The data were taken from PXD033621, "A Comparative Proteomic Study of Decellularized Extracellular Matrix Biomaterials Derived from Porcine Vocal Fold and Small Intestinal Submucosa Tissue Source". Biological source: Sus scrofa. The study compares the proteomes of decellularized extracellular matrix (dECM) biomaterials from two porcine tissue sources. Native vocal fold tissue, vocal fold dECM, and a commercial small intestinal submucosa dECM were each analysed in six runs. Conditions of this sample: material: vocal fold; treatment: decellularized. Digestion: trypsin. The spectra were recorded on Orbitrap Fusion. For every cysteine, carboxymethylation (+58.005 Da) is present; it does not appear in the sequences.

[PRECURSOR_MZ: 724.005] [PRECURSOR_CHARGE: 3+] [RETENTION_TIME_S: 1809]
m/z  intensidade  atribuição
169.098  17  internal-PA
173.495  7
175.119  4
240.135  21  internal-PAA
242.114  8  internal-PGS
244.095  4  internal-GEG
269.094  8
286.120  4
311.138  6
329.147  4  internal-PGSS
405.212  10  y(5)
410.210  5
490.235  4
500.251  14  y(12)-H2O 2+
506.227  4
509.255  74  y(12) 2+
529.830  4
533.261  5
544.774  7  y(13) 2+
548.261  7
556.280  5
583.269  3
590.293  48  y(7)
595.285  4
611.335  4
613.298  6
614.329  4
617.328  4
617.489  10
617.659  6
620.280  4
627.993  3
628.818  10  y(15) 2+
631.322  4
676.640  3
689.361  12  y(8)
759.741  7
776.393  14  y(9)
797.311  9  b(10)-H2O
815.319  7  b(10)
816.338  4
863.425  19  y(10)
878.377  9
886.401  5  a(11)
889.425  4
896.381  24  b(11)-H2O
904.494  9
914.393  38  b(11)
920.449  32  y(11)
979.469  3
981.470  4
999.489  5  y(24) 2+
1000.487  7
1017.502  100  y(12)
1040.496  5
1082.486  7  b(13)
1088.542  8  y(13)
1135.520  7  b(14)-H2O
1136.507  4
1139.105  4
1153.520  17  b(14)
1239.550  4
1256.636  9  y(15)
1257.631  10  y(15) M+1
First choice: DGEGPASGSGVPAAPGSSVGQGGGSK, probability 0.90
Modifications: none | Elemental formula: C87H140N28O37 | Calculated mass: 2168.9934 Da | Explained intensity: 75% | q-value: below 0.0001 | Observed mass: 2168.993 Da | Residues whose order the peaks leave open: D1-G2, E3-G10, P12-A13, G20-Q21, G22-K26